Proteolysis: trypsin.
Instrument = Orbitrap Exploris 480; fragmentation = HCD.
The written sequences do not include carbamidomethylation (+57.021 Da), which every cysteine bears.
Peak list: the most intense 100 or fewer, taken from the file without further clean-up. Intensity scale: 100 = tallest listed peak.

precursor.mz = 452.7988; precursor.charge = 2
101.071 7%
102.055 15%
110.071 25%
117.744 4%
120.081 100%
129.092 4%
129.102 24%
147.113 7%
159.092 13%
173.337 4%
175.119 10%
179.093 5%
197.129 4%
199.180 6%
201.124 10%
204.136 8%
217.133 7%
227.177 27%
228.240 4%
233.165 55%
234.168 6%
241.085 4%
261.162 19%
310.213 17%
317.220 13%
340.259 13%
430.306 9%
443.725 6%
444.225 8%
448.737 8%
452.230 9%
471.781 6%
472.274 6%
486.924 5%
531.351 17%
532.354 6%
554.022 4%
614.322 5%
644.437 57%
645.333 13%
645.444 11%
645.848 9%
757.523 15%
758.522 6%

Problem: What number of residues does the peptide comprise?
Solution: Length: 8 residues.

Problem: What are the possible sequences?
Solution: FLLTLLGK
Match confidence: 99%

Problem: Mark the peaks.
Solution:
Imm-F 120.08
y1-18 129.10
y1 147.11
internal LL-28 199.18
y2 204.14
internal LL 227.18
a2 233.17
a2 13C 234.17
b2 261.16
y3 317.22
y4 430.31
y5 531.35
y5 13C 532.35
y6 644.44
y6 13C 645.44
y7 757.52
y7 13C 758.52

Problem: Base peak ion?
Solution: m/z 120.081 is due to Imm-F, that is, the immonium ion of phenylalanine.

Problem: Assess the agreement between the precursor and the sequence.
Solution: Calculation gives m/z 452.7969, hence an error of +4.1 ppm.

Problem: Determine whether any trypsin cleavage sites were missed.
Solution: There are none.

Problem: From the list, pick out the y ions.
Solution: y1, y2, y3, y4, y5, y6 and y7.